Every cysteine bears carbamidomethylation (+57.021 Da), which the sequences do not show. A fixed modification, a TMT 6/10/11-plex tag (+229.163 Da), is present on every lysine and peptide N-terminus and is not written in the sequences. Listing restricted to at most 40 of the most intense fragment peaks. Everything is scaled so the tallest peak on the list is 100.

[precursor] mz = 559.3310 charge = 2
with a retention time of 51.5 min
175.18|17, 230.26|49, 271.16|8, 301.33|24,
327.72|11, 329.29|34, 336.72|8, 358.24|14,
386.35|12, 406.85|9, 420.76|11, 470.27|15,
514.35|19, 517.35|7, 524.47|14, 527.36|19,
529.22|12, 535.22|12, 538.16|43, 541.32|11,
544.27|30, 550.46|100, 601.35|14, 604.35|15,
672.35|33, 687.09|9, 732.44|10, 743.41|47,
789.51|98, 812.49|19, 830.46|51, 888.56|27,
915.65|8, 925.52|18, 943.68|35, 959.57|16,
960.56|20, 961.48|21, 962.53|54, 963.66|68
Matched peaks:
ion	m/z
y1 +R	175.18
y5	517.35
y6 +S	604.35
y7 +Q	732.44
y8 +G	789.51
b1 +V	329.29
b2 +G	386.35
b3 +Q	514.35
b4 +S	601.35
b5 +A	672.35
b6 +A	743.41
b7 +S	830.46
b8 +L	943.68
y2-NH3	271.16
b7-H2O	812.49
b8-H2O	925.52
a1	301.33
a8	915.65
a2 or y3-NH3	358.24
precursor-H2O++	550.46
Suggested sequence: VGQSAASLR - 99%
Modifications: only the fixed ones; Chemical formula: C44[13C]4H85N14[15N]O15; Precursor error: +1.8 ppm; Bond coverage: 8 of 8; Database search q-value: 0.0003; Protein: E3 ubiquitin-protein ligase listerin (PAPYR_2249, A0ABQ8UU07); Neutral mass: 1116.647 Da

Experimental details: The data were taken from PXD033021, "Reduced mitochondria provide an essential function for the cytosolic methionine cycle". Species: Paratrimastix pyriformis. Sample details: material: cells; tmt channels: differential centrifugation subcellular fractions (LOPIT). Protease used: trypsin. MS/MS on Orbitrap Fusion, fragmentation by CID. MS2 resolution: low (0.5 m/z tolerance).